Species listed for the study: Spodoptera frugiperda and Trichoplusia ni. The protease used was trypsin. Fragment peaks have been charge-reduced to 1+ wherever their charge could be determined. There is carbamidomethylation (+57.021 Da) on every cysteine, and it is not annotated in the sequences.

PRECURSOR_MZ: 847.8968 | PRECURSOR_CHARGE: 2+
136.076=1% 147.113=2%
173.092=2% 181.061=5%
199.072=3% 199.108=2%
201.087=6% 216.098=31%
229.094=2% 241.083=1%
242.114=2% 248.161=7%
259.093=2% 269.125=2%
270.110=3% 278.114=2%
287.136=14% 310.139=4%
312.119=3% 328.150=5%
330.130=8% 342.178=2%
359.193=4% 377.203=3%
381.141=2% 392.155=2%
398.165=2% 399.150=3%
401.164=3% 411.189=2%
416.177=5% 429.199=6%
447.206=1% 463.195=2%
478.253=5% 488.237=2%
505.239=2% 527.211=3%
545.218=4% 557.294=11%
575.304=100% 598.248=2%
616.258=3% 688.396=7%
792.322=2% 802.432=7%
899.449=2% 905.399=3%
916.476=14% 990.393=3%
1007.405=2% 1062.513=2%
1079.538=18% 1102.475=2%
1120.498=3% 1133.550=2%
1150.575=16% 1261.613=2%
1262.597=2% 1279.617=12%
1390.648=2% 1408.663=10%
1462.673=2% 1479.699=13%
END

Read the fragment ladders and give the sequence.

Given a precursor m/z of 847.8968 and a charge of 2+, the neutral mass equals 1693.779 Da.

y-ion ladder, read starting at the C-terminus, from H2O plus a proton (19.018):
y1 147.113: +128.095 = K
y2 248.161: +101.048 = T
y3 377.203: +129.042 = E
y4 478.253: +101.050 = T
y5 575.304: +97.051 = P
y7 802.432: +227.128 = possibly A + R, or L/I + N, or Q + V (order not shown)
y8 916.476: +114.044 = N
y9 1079.538: +163.062 = Y
y10 1150.575: +71.037 = A
y11 1279.617: +129.042 = E
y12 1408.663: +129.046 = E
y13 1479.699: +71.036 = A
Going from the last y ion to the whole peptide (MH+): 215.09 = possibly N + T, or Q + S (order not shown)

Series: b; read from: N-terminus; start: a proton (1.007):
b2 216.098: +215.091 = possibly N + T, or Q + S (order not shown)
b3 287.136: +71.038 = A
b4 416.177: +129.041 = E
b5 545.218: +129.041 = E
b6 616.258: +71.040 = A
b 1007.405: +391.147 = a gap, not read here
b 1120.498: +113.093 = L/I

Joining the ladders at b 1007.405 and y 802.432: 114.04 = N

These steps get as far as {215.091}AEEAYNNLPTETK, leaving the gaps open. L = Leu or Ile.

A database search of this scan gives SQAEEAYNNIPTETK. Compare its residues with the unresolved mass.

The gap of 215.091 is SQ, calculated 215.091.
The peptide's calculated mass is 1693.780 Da.

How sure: secure, 99%
Marked peaks:
- imm(Y), 136.076
- y1, 147.113
- int. AE-CO, 173.092
- b2-NH3, 199.072
- int. PT, 199.108
- int. AE, 201.087
- b2, 216.098
- int. NN, 229.094
- int. EE-H2O, 241.083
- y2, 248.161
- int. EE, 259.093
- b3-H2O, 269.125
- b3-NH3, 270.110
- int. YN, 278.114
- b3, 287.136
- int. PTE-H2O, 310.139
- int. AEE-H2O, 312.119
- int. PTE, 328.150
- int. AEE, 330.130
- int. NNI, 342.178
- y3-H2O, 359.193
- y3, 377.203
- int. YNN, 392.155
- b4-H2O, 398.165
- b4-NH3, 399.150
- b4, 416.177
- int. PTET, 429.199
- int. AYNN, 463.195
- y4, 478.253
- int. YNNI, 505.239
- b5-H2O, 527.211
- b5, 545.218
- y5-H2O, 557.294
- y5, 575.304
- b6-H2O, 598.248
- b6, 616.258
- y7, 802.432
- y8-NH3, 899.449
- y8, 916.476
- b9, 1007.405
- y9-NH3, 1062.513
- y9, 1079.538
- b10-H2O, 1102.475
- b10, 1120.498
- y10-NH3, 1133.550
- y10, 1150.575
- y11-H2O, 1261.613
- y11-NH3, 1262.597
- y11, 1279.617
- y12-H2O, 1390.648
- y12, 1408.663
- y13-NH3, 1462.673
- y13, 1479.699